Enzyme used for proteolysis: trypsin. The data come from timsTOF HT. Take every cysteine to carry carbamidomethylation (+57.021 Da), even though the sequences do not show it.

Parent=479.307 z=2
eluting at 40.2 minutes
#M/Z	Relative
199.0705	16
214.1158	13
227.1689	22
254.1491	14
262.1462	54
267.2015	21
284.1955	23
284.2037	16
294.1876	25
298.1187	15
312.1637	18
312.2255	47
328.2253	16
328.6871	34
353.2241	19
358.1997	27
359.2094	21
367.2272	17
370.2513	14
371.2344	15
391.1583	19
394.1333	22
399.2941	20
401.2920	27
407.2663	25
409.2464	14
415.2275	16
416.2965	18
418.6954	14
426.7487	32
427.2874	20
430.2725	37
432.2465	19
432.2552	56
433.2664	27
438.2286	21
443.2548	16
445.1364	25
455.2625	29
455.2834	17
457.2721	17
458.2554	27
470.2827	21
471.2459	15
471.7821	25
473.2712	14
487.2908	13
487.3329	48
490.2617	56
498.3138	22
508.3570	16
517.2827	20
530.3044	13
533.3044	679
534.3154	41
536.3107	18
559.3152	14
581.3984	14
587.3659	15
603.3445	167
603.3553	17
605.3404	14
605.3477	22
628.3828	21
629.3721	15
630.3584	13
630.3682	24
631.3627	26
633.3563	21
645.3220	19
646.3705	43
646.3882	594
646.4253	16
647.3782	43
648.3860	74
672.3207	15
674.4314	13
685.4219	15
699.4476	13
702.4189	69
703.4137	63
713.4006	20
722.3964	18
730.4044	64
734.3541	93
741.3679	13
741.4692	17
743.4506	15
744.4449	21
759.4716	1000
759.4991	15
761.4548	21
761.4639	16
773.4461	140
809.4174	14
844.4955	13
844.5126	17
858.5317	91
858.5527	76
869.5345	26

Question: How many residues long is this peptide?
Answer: 9 residues in total.

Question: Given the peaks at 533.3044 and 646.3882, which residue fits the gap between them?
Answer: Observed 113.0838, residue mass 113.0841, matched to leucine or isoleucine (L/I).

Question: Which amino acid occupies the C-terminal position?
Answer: R (arginine).

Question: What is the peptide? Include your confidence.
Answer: VVLITGISR
How sure: 0.99
Also possible: n/a

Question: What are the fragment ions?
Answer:
y2+	262.1462
y4+	432.2552
y5+	533.3044
y6+	646.3882
y7+	759.4716
y8+	858.5317
b3+	312.2255
y4-NH3+	415.2275
y6-H2O+	628.3828
y6-NH3+	629.3721
y7-H2O+	741.4692
y7-H2O++	371.2344
b5-H2O+	508.3570
int(VLIT)	427.2874

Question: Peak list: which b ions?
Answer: b3.

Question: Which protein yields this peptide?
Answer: Short-chain dehydrogenase/reductase (NEF87_003334, A0ABY6HU56), residues 12 to 20.